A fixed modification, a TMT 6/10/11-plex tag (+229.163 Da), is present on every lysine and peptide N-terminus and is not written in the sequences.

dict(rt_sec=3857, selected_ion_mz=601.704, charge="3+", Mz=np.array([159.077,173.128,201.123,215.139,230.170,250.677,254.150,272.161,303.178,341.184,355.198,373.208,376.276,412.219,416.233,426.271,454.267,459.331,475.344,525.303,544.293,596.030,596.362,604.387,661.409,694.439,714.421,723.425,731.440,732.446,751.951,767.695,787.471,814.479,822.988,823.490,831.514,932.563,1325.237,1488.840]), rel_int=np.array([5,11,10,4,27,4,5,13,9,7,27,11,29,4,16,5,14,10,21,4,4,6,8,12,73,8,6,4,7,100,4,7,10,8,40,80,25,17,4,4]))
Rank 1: ADQVNEAIKK
Confidence: 0.80
Interpreted peaks:
- 376.276: y1
- 230.170: tag ion
- 416.233: b2
- 459.331: y4^2
- 596.362: precursor-NH3^3 iso1
- 694.439: y8^2
- 596.030: precursor-NH3^3
- 714.421: b9^2
- 751.951: y9^2
- 544.293: b3

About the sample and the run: This sample is of Lacticaseibacillus rhamnosus origin. Sample conditions: strain: BS-Pro-8 (KCTC 15876BP); material: bacterial vesicles (extracellular vesicles and cell-derived vesicles, pooled); method: TMT 6-plex, nano-LC C18, Orbitrap Exploris 480; tmt channels: extracellular vesicles and cell-derived vesicles. The protein sample was treated with trypsin for digestion. MS2 fragmentation method: HCD.